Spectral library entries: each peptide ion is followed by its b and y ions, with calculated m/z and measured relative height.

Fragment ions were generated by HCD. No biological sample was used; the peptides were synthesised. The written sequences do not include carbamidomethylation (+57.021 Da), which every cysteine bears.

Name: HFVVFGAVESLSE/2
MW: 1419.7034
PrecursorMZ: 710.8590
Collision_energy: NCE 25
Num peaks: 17
148.060 18 y1
235.092 100 y2
285.135 11 b2
384.203 12 b3
429.237 44 b8^2
435.209 9 y4
483.271 17 b4
493.758 17 b9^2
537.274 18 b10^2
564.251 12 y5
630.340 12 b5
637.332 26 b12^2
758.398 50 b7
857.467 45 b8
986.509 37 b9
1073.542 27 b10
1186.625 16 b11

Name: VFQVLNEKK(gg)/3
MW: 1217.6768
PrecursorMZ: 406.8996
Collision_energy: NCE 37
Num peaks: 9
247.144 46 b2
261.156 9 y1
375.203 86 b3
389.251 100 y2
474.271 8 b4
518.293 39 y3
632.336 57 y4
745.420 47 y5
844.489 17 y6

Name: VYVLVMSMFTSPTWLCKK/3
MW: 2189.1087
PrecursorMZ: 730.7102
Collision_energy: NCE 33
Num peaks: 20
147.113 25 y1
263.139 100 b2
275.208 8 y2
362.207 33 b3
435.238 19 y3
548.323 14 y4
634.329 10 y10^2
734.402 10 y5
743.365 13 y12^2
808.885 27 y13^2
858.419 19 y14^2
914.962 9 y15^2
932.502 41 y7
1019.534 30 y8
1120.582 48 y9
1267.650 37 y10
1398.691 8 y11
1456.721 7 b13
1485.723 19 y12
1616.763 9 y13

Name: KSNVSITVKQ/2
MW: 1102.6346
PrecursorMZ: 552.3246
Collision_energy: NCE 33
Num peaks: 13
147.076 93 y1
216.134 13 b2
275.171 100 y2
429.246 27 b4
475.287 20 y4
516.278 13 b5
629.362 27 b6
675.404 20 y6
730.409 33 b7
829.478 73 b8
888.515 7 y8
957.573 13 b9
975.547 20 y9

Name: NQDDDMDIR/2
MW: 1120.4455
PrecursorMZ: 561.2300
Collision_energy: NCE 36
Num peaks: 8
175.119 21 y1
243.109 5 b2
288.203 100 y2
403.230 14 y3
534.270 18 y4
649.297 16 y5
764.324 21 y6
879.351 28 y7

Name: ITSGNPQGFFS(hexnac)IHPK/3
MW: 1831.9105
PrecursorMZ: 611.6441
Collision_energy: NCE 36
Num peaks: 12
147.113 9 y1
215.139 46 b2
244.166 100 y2
359.193 2 b4
381.224 62 y3
473.235 25 b5
494.309 9 y4
570.288 3 b6
632.322 7 y9^2
755.368 4 b8
931.488 4 y6
1135.578 8 y8

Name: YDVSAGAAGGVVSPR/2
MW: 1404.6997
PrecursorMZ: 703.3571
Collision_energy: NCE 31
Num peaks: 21
175.119 6 y1
272.172 12 y2
279.098 65 b2
359.204 20 y3
378.166 12 b3
458.272 11 y4
465.198 7 b4
536.235 4 b5
557.341 4 y5
593.257 2 b6
614.362 14 y6
664.294 3 b7
671.383 60 y7
735.331 1 b8
742.421 61 y8
813.458 26 y9
870.479 100 y10
941.516 44 y11
1028.548 63 y12
1127.617 8 y13
1242.644 4 y14